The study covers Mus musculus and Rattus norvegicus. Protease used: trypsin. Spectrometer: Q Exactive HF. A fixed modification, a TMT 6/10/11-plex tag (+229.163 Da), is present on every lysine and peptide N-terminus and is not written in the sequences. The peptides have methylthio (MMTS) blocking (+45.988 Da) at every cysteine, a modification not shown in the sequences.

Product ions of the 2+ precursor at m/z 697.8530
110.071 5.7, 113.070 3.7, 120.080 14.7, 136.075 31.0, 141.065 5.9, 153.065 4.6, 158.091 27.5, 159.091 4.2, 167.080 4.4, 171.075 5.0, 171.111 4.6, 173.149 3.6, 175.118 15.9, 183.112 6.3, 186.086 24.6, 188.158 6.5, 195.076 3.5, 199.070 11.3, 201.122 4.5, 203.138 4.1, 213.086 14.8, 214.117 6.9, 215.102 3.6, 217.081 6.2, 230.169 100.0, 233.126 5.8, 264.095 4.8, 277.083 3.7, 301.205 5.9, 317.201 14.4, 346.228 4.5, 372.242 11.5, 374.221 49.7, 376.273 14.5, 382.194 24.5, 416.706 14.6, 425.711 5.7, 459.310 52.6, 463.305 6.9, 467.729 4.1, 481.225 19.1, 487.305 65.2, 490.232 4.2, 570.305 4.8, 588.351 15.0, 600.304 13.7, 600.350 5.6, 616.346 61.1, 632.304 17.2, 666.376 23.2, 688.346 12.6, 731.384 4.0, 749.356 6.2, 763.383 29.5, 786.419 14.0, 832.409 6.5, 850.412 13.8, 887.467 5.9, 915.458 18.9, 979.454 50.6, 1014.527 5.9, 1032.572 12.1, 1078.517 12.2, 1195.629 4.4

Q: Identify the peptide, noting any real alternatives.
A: SGIEM[Oxidation]SEVNAL
Confidence: 0.99

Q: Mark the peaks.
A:
| m/z | ion |
|---|---|
| 203.138 | y2 |
| 230.169 | cleaved tag |
| 317.201 | b1 |
| 346.228 | a2 |
| 374.221 | b2 |
| 459.310 | a3 |
| 487.305 | b3 |
| 588.351 | a4 |
| 616.346 | b4 |
| 763.383 | b5 |
| 786.419 | b6-CH4SO |
| 832.409 | b6-H2O |
| 850.412 | b6 |
| 915.458 | b7-CH4SO |
| 979.454 | b7 |
| 1014.527 | b8-CH4SO |
| 1078.517 | b8 |

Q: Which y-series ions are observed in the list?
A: y2.

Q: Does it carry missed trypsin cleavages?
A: No missed cleavages.